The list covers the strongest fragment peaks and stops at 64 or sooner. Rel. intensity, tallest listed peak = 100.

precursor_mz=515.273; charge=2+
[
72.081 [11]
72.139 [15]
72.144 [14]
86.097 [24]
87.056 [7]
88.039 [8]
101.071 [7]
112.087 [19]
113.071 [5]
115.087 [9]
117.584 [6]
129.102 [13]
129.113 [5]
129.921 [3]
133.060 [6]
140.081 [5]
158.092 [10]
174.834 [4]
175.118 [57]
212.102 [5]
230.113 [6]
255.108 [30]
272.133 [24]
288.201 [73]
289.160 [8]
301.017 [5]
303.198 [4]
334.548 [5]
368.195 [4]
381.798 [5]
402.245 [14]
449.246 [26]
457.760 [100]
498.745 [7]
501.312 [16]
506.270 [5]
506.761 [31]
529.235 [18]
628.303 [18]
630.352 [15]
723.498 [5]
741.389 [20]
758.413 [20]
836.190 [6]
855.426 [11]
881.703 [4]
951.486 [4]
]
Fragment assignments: y1 +R at 175.118, y2 +N at 289.160, y3 +L at 402.245, y4 +V at 501.312, y5 +E at 630.352, y6 +Q at 758.413, y7^2 +R at 457.760, b2 +DR at 272.133, b4 +QE at 529.235, b5 +V at 628.303, b6 +L at 741.389, b7 +N at 855.426, y1-17 at 158.092, y7-17^2 at 449.246, b2-17 at 255.108, a1 at 88.039, parent-18^2 at 506.270, parent-17^2 at 506.761, immonium V at 72.081, immonium L/I at 86.097, immonium N at 87.056, immonium Q at 101.071, immonium R-17 at 112.087, immonium R at 129.113
Peptide matches: {"DRQEVLNR": "very high"}
Modified residues: none
Calculated monoisotopic mass: 1028.5363 Da
Share of listed intensity explained: 70%
Bonds covered: 7 of 7
Source protein: Putative Heavy metal efflux pump, CzcA family, Acriflavine resistance protein B (NITMOv2_2410, A0A0K2GCY9)
Taxon: Nitrospira moscoviensis
Precursor neutral mass: 1028.531 Da
Order not fixed by the main ion series: none

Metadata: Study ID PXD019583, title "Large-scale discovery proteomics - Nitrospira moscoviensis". The biological material was derived from Nitrospira moscoviensis. Sample conditions: run type: fraction series; strain: M-1; genome: NZ_CP011801.1; material: cells; medium: NOB mineral salts medium with nitrite; setting: membrane bioreactor, steady state; extract: soluble protein fraction, high pH reversed-phase fractionated; fraction: high pH fraction 8. The sample was digested using trypsin. Source instrument: Q Exactive.